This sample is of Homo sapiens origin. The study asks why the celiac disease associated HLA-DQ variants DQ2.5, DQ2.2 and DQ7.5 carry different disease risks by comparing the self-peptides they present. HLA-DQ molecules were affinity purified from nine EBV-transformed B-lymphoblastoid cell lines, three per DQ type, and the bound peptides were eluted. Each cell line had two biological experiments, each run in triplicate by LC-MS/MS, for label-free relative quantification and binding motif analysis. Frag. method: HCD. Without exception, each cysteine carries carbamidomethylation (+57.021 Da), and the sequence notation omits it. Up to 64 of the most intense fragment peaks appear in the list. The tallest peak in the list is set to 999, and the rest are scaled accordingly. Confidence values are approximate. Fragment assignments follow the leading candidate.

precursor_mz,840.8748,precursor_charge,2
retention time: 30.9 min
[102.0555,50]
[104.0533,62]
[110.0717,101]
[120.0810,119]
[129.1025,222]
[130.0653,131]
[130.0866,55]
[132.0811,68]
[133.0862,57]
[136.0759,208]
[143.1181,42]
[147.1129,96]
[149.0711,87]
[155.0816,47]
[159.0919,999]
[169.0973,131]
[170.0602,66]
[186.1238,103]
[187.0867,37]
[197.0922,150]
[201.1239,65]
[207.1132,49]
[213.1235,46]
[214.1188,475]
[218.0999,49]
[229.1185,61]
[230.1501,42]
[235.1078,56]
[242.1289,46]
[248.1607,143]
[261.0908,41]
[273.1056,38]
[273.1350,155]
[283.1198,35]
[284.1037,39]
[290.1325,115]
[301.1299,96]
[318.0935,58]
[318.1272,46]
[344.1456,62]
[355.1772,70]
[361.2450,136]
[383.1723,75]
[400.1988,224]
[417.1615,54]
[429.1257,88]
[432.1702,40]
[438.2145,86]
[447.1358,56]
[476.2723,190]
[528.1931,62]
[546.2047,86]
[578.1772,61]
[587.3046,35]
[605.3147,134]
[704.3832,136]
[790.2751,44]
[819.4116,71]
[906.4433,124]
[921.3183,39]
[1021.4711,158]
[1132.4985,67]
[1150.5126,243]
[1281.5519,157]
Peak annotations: 159.0919 imm W | 214.1188 b2 | 1150.5126 y10 | 400.1988 b3 | 129.1025 y1-H2O | 476.2723 y4 | 1021.4711 y9 | 1281.5519 y11 | 273.1350 NW-CO internal | 197.0922 b2-NH3 | 248.1607 y2 | 704.3832 y6 | 361.2450 y3 | 605.3147 y5 | 906.4433 y8 | 290.1325 WM-CO internal | 186.1238 a2 | 301.1299 NW internal | 147.1129 y1 | 383.1723 b3-NH3 | 819.4116 y7 | 1132.4985 y10-H2O | 201.1239 VE-CO internal | 344.1456 DVE internal | 104.0533 imm M | 229.1185 VE internal | 318.0935 DSD internal | 447.1358 EDSD internal | 130.0866 y1-NH3 | 417.1615 DSDV internal | 102.0555 imm E | 318.1272 WM internal | 230.1501 y2-H2O | 261.0908 ME internal | 432.1702 NWM internal | 587.3046 y5-H2O
Rank 1: VNWMEDSDVEDLTK
ID confidence: 0.99
Mods: none | Theoretical neutral mass: 1679.7349 Da | Intensity explained: 72% | Bonds covered: 12 of 13 | Protein: Legumain (LGMN, Q99538) | Residues: 235-248 | Species: Homo sapiens | Precursor neutral mass: 1679.735 Da | Order taken from the database: V1-N2